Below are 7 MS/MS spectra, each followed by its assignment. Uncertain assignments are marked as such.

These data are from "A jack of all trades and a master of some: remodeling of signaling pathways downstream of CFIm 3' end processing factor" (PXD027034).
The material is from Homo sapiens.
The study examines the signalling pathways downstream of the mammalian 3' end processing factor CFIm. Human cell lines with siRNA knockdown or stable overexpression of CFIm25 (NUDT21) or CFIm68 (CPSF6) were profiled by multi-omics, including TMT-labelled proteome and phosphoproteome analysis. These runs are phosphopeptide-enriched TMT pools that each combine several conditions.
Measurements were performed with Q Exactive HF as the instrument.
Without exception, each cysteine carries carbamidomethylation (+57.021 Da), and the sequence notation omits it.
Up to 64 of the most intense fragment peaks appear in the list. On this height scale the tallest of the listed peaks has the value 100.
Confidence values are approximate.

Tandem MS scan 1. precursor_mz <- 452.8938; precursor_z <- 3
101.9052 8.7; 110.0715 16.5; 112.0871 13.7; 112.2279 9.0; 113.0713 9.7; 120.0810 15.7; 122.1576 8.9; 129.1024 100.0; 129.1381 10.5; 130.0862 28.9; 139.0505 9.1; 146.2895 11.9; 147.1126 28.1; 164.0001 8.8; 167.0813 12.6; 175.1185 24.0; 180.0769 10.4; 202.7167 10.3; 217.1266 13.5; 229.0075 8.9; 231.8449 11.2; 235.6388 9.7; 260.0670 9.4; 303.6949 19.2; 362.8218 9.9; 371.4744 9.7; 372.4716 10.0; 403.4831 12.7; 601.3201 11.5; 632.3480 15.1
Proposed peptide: no peptide assigned

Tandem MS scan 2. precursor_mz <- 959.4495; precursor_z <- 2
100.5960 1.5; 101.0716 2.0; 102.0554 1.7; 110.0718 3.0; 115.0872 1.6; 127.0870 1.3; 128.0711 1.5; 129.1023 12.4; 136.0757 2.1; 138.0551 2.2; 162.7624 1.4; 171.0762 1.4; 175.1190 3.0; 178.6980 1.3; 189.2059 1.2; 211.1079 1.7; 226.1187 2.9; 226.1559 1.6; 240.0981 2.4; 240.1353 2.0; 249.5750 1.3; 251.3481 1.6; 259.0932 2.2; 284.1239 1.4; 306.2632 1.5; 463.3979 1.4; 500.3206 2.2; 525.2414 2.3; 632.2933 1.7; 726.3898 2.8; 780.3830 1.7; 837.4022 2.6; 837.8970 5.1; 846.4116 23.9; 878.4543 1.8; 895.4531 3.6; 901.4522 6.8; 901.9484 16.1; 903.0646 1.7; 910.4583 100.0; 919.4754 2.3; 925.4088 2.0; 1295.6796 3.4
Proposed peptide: not identified

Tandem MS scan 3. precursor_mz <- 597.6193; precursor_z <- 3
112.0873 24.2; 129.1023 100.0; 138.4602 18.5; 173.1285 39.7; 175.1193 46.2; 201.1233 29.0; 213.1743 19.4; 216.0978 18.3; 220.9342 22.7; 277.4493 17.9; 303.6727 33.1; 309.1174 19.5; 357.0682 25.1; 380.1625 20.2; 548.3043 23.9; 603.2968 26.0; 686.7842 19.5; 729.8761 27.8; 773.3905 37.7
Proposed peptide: no peptide assigned

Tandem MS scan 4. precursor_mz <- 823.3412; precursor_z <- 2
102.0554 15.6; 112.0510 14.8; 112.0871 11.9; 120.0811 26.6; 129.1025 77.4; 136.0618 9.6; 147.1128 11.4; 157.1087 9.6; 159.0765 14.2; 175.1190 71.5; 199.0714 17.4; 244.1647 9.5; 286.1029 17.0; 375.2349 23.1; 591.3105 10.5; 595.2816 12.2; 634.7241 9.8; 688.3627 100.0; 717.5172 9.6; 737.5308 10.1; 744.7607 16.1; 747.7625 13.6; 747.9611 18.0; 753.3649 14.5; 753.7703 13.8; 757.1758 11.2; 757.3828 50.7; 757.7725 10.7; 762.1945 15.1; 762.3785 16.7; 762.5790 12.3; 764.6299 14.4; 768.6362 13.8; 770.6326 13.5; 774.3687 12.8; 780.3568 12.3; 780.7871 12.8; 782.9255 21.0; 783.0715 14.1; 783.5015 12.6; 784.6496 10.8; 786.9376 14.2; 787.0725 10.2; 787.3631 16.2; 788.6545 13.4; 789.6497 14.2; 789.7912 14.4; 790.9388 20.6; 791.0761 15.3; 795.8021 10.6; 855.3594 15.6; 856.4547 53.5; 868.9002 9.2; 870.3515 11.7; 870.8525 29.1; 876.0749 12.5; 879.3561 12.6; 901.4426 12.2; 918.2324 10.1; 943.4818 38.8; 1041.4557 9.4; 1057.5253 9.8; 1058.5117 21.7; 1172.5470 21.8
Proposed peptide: not identified

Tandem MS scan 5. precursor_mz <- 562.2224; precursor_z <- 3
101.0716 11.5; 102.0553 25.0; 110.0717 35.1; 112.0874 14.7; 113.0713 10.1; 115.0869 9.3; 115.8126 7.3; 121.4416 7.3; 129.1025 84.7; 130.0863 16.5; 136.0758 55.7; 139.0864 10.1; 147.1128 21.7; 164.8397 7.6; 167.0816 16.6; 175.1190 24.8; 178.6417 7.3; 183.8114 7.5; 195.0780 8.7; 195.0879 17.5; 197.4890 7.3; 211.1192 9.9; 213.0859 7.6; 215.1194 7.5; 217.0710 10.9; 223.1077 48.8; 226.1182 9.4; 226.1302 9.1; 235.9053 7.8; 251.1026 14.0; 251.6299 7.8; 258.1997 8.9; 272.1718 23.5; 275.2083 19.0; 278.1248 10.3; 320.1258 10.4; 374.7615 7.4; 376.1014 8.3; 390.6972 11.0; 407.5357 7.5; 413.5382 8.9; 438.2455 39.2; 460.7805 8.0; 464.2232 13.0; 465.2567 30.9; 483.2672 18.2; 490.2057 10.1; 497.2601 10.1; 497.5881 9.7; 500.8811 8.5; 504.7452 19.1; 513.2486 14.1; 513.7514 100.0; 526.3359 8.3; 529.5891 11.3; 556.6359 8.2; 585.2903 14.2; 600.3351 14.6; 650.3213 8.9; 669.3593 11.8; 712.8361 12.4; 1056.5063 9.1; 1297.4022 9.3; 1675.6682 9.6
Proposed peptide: unassigned

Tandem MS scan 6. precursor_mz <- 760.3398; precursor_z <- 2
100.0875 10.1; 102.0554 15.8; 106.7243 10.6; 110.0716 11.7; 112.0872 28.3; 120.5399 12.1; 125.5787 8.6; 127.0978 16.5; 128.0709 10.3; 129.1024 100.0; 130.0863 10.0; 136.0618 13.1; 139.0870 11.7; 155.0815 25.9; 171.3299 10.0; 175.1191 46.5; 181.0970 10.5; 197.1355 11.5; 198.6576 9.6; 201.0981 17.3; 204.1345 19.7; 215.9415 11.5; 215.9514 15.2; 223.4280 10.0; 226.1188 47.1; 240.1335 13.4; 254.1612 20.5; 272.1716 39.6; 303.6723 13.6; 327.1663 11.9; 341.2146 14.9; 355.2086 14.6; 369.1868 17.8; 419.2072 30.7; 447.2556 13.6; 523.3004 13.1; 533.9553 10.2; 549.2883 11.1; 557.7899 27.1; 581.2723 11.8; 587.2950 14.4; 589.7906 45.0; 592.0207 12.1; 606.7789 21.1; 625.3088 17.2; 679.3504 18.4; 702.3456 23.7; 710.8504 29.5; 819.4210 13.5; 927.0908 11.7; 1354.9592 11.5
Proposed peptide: no peptide assigned

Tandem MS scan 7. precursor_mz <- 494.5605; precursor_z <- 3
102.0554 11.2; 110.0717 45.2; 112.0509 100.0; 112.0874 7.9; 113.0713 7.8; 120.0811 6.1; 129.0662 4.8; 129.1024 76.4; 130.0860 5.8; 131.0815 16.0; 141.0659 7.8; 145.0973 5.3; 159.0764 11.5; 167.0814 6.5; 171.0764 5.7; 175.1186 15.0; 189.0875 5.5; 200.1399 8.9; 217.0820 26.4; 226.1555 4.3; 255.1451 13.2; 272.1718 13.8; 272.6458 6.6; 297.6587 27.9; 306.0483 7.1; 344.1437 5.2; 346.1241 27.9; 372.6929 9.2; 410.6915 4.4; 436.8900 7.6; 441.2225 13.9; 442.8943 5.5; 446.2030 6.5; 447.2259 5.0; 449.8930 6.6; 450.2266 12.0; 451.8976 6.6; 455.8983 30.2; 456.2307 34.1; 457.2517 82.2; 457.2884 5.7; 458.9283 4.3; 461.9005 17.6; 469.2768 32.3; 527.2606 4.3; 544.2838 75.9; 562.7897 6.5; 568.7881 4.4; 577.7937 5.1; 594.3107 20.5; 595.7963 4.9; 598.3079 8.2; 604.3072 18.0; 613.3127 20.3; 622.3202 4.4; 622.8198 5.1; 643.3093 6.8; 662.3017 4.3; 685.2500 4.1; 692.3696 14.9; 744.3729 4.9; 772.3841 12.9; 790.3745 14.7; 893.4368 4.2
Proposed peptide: GTASRST[+79.9663]FHGQPR (prob. 50%); else GTASRS[+79.9663]TFHGQPR (prob. 35%); else GTAS[+79.9663]RSTFHGQPR (prob. 15%)
Positional isomers that this scan does not fully resolve.
Peaks accounted for (best match): 110.07 (H immonium), 112.09 (R-NH3 immonium), 120.08 (F immonium), 131.08 (a2), 141.07 (b2-H2O), 159.08 (b2), 175.12 (y1), 255.15 (y2-NH3), 272.17 (y2), 297.66 (y5(2+)), 457.25 (y4), 461.90 (parent-H3PO4(3+)), 577.79 (y10-H3PO4(2+)), 594.31 (y5), 613.31 (y11-H3PO4(2+)), 643.31 (b7-H3PO4), 662.30 (y11(2+))